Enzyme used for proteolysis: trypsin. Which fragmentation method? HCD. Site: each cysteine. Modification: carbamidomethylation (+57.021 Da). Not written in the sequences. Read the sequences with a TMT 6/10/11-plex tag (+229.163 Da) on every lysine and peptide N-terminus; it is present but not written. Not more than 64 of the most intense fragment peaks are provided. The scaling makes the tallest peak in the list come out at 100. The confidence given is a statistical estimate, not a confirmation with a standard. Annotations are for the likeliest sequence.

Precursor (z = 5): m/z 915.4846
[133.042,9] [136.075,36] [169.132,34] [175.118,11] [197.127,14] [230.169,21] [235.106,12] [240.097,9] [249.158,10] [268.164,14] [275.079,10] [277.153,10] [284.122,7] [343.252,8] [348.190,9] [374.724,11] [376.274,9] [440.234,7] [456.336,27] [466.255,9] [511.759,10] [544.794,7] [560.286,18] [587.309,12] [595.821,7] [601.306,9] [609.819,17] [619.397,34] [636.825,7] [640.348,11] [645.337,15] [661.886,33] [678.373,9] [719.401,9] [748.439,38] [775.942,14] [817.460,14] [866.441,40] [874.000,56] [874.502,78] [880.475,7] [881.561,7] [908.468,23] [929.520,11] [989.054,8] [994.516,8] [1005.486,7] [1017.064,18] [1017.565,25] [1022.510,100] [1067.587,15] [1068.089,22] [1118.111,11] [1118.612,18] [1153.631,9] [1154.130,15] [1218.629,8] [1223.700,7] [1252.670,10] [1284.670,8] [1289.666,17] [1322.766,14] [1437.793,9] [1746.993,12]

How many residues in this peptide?
The peptide is 37 residues long.

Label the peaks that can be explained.
imm(C(cam)) at 133.042, imm(Y) at 136.075, int PV-CO at 169.132, y1 at 175.118, int PV at 197.127, cleaved tag at 230.169, int AY at 235.106, int LY-CO at 249.158, int PVA at 268.164, int CN at 275.079, int LY at 277.153, b1 at 343.252, int AYI at 348.190, y3 at 440.234, b2 at 456.336, b3 at 619.397, y5 at 640.348, y9++ at 661.886, y16+++ at 678.373, y10++ at 719.401, b4 at 748.439, y11++ at 775.942, y7 at 866.441, y13++ at 874.000, y13++ isotope at 874.502, a5 at 880.475, int PVLDVK at 881.561, b5 at 908.468, y14-NH3++ at 929.520, a6 at 994.516, b6-NH3 at 1005.486, y16++ at 1017.064, y16++ isotope at 1017.565, b6 at 1022.510, y17++ at 1067.587, y17++ isotope at 1068.089, y18++ at 1118.111, y18++ isotope at 1118.612, y19++ at 1153.631, y19++ isotope at 1154.130, b8 at 1218.629, y8 at 1223.700, b9 at 1289.666, y9 at 1322.766, y10 at 1437.793, y13 at 1746.993

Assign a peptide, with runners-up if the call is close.
- LLYECNPVAYIIEQAGGM[Oxidation]ATTGTQPVLDVKPESIHQR (0.90)

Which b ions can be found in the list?
b1, b2, b3, b4, b5, b6, b8 and b9.

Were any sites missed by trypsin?
No, none.

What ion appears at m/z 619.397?
Assignment for m/z 619.397: b3, i.e. the first 3 residues (LLY), charge 1+.